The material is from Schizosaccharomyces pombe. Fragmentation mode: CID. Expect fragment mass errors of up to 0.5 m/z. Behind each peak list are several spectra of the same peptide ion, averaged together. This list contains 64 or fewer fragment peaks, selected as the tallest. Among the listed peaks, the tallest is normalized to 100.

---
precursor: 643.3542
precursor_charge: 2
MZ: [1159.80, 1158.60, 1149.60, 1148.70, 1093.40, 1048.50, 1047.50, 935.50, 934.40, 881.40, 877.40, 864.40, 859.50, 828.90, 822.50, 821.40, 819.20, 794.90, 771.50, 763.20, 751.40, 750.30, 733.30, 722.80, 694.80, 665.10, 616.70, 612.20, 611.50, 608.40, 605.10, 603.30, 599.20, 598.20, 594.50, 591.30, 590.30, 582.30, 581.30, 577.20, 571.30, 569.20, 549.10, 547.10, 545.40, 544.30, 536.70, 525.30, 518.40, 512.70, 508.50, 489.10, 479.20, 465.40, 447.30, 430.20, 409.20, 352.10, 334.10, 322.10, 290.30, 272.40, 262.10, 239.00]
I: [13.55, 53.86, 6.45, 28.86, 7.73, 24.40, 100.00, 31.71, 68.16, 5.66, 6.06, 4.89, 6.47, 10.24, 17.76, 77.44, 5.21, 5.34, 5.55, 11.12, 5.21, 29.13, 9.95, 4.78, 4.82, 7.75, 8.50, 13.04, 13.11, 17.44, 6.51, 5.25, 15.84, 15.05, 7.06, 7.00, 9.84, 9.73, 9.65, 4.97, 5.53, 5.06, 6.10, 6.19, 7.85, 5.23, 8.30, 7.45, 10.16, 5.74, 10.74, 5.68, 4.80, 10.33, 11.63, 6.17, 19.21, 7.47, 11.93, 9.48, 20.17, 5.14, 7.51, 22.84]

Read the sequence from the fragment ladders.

The precursor sits at m/z 643.3542 with charge 2+, so the neutral mass is 1284.694 Da.

y fragments, read from the C-terminus, starting with one water and one proton (19.018):
y2 322.10: +303.08 = a mass that would fit F + R, or M(+15.99) + R
y3 409.20: +87.10 = S
y4 508.50: +99.30 = V
y6 750.30: +241.80 = a mass that would fit E + L/I, or K/Q + N
y7 821.40: +71.10 = A
y8 934.40: +113.00 = L/I
y9 1047.50: +113.10 = L/I
y10 1148.70: +101.20 = T
The whole peptide (MH+) lies 137.00 above the last y ion, matching H

The b ions, taken from the N-terminus, build up from a proton (1.007):
b2 239.00: +237.99 = a mass that would fit H + T
b3 352.10: +113.10 = L/I
b4 465.40: +113.30 = L/I
b 877.40: +412.00 = a gap, not read here
Step from the final b ion to the whole peptide (MH+ - H2O): 390.29 = a gap, not read here

These steps get as far as HTLLA[241.80]VS[303.08], leaving the gaps open. Any L could be I.

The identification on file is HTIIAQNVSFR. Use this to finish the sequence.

QN accounts for the 241.80 gap (calc. 242.102).
FR accounts for the 303.08 gap (calc. 303.170).
The whole peptide comes to 1284.694 Da, against 1284.694 measured.

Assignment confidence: 99%
Peak assignments: y2 = 322.10, y3 = 409.20, y4 = 508.50, y6 = 750.30, y7 = 821.40, y8 = 934.40, y9 = 1047.50, y10 = 1148.70, b2 = 239.00, b3 = 352.10, b4 = 465.40, b8 = 877.40, y6-NH3 = 733.30, b3-H2O = 334.10, b4-H2O = 447.30, b5-H2O = 518.40, b8-H2O = 859.50, y6 isotope = 751.40, y7 isotope = 822.50, y8 isotope = 935.50, y9 isotope = 1048.50, y10 isotope = 1149.60